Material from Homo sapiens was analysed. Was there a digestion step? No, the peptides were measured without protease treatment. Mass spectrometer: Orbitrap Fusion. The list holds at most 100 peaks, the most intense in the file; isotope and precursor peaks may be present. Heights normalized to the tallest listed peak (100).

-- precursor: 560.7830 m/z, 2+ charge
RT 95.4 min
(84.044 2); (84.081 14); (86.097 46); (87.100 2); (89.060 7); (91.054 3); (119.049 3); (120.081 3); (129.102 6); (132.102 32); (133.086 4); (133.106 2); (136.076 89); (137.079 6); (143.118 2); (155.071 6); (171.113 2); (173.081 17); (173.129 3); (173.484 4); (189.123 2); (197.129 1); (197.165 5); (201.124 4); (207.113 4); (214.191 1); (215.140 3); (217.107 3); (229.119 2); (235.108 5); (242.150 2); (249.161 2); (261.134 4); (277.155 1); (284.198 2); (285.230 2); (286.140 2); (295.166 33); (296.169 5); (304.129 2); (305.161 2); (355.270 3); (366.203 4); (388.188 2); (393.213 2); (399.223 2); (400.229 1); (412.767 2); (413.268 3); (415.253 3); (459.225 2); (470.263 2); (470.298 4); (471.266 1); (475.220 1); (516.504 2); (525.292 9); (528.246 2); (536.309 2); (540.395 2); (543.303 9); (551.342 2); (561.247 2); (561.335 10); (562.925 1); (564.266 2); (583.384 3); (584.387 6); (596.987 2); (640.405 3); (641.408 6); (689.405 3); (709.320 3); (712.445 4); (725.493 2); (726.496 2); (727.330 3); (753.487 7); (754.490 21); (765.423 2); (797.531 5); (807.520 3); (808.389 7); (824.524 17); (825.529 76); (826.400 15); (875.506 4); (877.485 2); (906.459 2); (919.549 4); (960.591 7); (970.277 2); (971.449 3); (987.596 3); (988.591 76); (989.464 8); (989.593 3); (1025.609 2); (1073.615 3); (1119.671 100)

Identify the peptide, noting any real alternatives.
1. ELYASYVYL - 0.95

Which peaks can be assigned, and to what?
84.044 = Imm-E-H2O, 86.097 = Imm-L/I, 87.100 = Imm-L/I 13C, 132.102 = y1, 133.106 = y1 13C, 136.076 = Imm-Y, 137.079 = Imm-Y 13C, 215.140 = a2, 277.155 = y2-H2O, 295.166 = y2, 296.169 = y2 13C, 388.188 = b3-H2O, 459.225 = b4-H2O, 564.266 = b5, 709.320 = b6-H2O, 727.330 = b6, 808.389 = b7-H2O, 826.400 = b7, 971.449 = b8-H2O, 989.464 = b8
Probable second peptide in the scan: KILDIGLAYI, 2+, precursor 559.85. Ions: 355.270 = b3, 366.203 = y3, 470.298 = b4, 536.309 = y5, 583.384 = b5, 640.405 = b6, 753.487 = b7, 824.524 = b8